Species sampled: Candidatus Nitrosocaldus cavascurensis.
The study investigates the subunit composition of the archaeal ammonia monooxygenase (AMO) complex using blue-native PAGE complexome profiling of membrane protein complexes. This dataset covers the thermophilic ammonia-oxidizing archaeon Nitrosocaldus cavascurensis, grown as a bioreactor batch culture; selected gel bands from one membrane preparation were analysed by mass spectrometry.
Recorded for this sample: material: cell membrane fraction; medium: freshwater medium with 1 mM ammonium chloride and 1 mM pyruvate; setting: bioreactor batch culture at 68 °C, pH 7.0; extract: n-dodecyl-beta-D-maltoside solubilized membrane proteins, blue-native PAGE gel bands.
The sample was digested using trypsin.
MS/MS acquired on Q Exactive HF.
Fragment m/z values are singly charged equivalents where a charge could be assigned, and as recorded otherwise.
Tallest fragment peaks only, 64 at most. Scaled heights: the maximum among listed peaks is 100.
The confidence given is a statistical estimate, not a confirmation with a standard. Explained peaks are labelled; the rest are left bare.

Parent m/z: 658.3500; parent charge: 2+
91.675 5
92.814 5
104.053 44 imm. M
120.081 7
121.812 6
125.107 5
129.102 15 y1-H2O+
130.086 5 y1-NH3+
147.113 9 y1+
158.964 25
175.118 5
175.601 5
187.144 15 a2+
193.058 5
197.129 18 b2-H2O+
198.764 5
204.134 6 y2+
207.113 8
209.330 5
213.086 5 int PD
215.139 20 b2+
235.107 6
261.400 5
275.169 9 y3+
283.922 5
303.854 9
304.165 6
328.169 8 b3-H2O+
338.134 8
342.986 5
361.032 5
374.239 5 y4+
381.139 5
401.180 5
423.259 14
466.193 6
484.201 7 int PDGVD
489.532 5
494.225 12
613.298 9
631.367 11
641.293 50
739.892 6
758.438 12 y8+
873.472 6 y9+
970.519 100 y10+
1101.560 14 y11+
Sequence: LTMPDGVDIVAGK
Chance of being right: 0.99
Modifications: none | Backbone bonds with an ion: 8 of 12 | From protein: Putative subtilase family protein (NCAV_0189, A0A2K5AP55) | Species: Candidatus Nitrosocaldus | Residues whose order the peaks leave open: L1-T2, G6-I9